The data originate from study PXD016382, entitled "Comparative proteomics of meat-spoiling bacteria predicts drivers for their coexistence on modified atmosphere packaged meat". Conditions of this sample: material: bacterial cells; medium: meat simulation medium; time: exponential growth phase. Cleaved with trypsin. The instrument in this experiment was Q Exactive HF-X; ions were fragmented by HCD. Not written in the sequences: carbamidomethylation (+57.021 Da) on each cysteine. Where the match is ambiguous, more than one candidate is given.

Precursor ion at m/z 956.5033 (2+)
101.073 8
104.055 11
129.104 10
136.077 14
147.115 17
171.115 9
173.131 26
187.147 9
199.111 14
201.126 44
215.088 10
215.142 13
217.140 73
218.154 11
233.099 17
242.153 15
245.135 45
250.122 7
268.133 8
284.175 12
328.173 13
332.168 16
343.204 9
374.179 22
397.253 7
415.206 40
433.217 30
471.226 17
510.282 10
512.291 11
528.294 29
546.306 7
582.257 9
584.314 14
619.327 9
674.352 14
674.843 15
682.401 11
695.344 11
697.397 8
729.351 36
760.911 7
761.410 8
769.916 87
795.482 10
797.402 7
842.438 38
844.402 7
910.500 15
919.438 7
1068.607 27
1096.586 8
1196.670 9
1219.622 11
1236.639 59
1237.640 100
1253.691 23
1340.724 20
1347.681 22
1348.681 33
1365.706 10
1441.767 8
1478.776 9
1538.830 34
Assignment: MIEPTSGQILIN[Ammonia-loss]GEDIAK
ID confidence: 65%
Close rivals: none close
Measured neutral mass: 1910.992 Da
Fragment annotation: [(147.115, "y1"), (218.154, "y2"), (729.351, "y7"), (842.438, "y8"), (1068.607, "y10"), (1196.670, "y11"), (1253.691, "y12"), (1340.724, "y13"), (1441.767, "y14"), (1538.830, "y15"), (769.916, "y15(2+)"), (245.135, "b2"), (374.179, "b3"), (844.402, "b8"), (129.104, "y1-H2O"), (201.126, "y2-NH3"), (760.911, "y15-H2O(2+)"), (761.410, "y15-NH3(2+)"), (217.140, "a2"), (171.115, "int PT-CO"), (199.111, "int PT"), (242.153, "int QI"), (268.133, "int IN[Ammonia-loss]G"), (471.226, "int PTSGQ"), (584.314, "int PTSGQI"), (101.073, "imm(Q)"), (104.055, "imm(M)")]